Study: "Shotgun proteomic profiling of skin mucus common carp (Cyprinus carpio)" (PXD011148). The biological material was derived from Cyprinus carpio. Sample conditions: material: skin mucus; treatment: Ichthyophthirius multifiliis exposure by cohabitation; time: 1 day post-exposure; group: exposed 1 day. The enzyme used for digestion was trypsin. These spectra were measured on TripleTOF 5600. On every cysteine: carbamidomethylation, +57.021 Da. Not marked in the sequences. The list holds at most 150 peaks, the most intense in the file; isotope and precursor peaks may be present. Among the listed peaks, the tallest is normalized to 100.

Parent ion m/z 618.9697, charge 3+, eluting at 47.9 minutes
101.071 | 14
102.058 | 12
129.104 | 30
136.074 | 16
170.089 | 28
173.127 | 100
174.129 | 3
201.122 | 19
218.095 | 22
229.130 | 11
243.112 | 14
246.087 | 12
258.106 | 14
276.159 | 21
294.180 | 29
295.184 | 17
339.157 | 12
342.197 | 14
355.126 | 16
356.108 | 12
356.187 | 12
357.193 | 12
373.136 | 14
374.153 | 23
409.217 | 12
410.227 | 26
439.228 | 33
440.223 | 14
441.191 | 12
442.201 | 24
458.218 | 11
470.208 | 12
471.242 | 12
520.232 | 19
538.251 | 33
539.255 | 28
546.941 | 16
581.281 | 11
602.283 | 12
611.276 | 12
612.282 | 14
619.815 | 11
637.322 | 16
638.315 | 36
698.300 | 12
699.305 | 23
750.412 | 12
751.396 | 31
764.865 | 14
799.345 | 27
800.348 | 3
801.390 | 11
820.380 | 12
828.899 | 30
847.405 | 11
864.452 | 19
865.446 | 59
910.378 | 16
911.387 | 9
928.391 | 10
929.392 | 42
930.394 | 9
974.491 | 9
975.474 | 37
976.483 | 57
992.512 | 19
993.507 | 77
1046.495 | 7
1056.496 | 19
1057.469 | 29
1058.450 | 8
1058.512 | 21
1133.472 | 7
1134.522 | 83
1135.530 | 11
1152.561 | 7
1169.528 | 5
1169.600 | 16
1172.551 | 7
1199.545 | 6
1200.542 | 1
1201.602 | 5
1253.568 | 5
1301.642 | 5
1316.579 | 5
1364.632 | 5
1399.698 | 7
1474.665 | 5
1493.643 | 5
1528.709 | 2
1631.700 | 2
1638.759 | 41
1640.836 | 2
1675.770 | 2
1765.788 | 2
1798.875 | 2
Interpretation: SLQEDILKETSGDYEK
Confidence in the match: 99%
PTMs: none; Formula: C79H127N19O32; Calculated monoisotopic mass: 1853.8895 Da; Precursor error: -1.2 ppm; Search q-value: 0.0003; Observed mass: 1853.887 Da; Order not fixed by the main ion series: S1-L2, Q3-E4, D5-L7, D13-Y14, E15-K16
Identified fragments: 101.071 = imm Q, 129.104 = y1-H2O, 136.074 = imm Y, 173.127 = a2, 174.129 = a2 isotope, 201.122 = b2, 276.159 = y2, 440.223 = b4-H2O, 441.191 = b4-NH3, 458.218 = b4, 520.232 = y9-NH3++, 611.276 = y5, 698.300 = y6, 799.345 = y7, 800.348 = y7 isotope, 910.378 = y8-H2O, 911.387 = y8-H2O isotope, 928.391 = y8, 1056.496 = y9, 1152.561 = y10-NH3, 1301.642 = b12